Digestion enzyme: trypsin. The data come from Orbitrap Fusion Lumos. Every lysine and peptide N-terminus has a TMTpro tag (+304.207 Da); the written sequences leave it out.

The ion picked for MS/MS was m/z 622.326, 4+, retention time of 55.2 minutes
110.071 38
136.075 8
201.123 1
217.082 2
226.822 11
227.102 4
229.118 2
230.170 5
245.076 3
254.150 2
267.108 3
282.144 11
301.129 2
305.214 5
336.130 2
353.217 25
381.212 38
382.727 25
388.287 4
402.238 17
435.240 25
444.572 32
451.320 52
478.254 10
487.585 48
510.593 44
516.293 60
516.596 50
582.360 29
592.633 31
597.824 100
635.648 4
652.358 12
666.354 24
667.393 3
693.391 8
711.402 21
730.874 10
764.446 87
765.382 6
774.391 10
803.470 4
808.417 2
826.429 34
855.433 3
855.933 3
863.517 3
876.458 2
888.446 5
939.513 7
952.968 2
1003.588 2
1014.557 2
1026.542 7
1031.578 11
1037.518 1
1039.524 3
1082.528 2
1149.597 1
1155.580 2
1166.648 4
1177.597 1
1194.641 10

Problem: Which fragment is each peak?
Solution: b7(2+) (597.824); b6(2+) (516.293); y1 (451.320); b10(3+) (516.596); b9(3+) (487.585); imm(H) (110.071); y4 (826.429); b8(3+) (444.572); b12(3+) (592.633); y2 (582.360); b8(2+) (666.354); y3 (711.402); b4(2+) (402.238); b6 (1031.578); b9(2+) (730.874); b7 (1194.641); b10(2+) (774.391); y3-H2O (693.391); imm(Y) (136.075); y6 (1026.542); y5 (939.513); b10-H2O(2+) (765.382); tag ion (305.214); b12(2+) (888.446); b4 (803.470); a7 (1166.648); b13(3+) (635.648); int. DE (245.076); int. HE (267.108); b13(2+) (952.968); int. YH (301.129); int. ES (217.082); a6 (1003.588); y4-H2O (808.417); y7 (1155.580); b6-NH3 (1014.557); int. VE (229.118); int. SI (201.123)

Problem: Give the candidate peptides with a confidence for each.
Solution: RLNDVEYHESIDEMK
Probability: 0.99
Next best: none

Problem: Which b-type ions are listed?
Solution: b4, b6, b7, b8, b9, b10, b12 and b13.